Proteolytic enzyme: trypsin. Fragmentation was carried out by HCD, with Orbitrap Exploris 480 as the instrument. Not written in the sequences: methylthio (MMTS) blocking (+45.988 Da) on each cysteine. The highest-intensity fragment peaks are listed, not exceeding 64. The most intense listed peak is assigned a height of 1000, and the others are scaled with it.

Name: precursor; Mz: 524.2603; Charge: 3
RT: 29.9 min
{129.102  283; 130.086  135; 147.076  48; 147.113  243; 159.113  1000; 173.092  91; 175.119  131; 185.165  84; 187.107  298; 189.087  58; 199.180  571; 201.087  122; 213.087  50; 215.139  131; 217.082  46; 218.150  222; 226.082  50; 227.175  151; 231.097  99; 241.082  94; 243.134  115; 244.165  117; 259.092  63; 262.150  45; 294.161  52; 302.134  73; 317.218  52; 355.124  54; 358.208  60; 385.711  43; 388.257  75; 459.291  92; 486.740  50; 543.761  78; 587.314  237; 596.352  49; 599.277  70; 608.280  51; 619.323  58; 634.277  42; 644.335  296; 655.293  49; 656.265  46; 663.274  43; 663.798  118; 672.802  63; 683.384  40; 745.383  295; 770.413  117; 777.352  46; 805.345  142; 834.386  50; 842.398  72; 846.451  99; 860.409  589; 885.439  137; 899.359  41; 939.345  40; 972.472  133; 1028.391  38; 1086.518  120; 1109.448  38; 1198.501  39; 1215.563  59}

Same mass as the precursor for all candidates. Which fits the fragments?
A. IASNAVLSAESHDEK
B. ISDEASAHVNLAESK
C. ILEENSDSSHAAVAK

Best fit: C
Matching b and y ions: 1 for A, 1 for B and 19 for C.

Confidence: secure
Assignments:
| m/z | ion |
|---|---|
| 129.102 | y1-H2O |
| 130.086 | y1-NH3 |
| 147.113 | y1 |
| 159.113 | y3++ |
| 199.180 | a2 |
| 215.139 | LE-CO internal |
| 218.150 | y2 |
| 227.175 | b2 |
| 231.097 | EE-CO internal |
| 241.082 | EE-H2O internal |
| 243.134 | LE internal |
| 259.092 | EE internal |
| 317.218 | y3 |
| 385.711 | y8++ |
| 388.257 | y4 |
| 459.291 | y5 |
| 486.740 | y10++ |
| 543.761 | y11++ |
| 596.352 | y6 |
| 599.277 | y12-H2O++ |
| 608.280 | y12++ |
| 663.798 | y13-H2O++ |
| 672.802 | y13++ |
| 683.384 | y7 |
| 770.413 | y8 |
| 885.439 | y9 |
| 972.472 | y10 |
| 1086.518 | y11 |
| 1215.563 | y12 |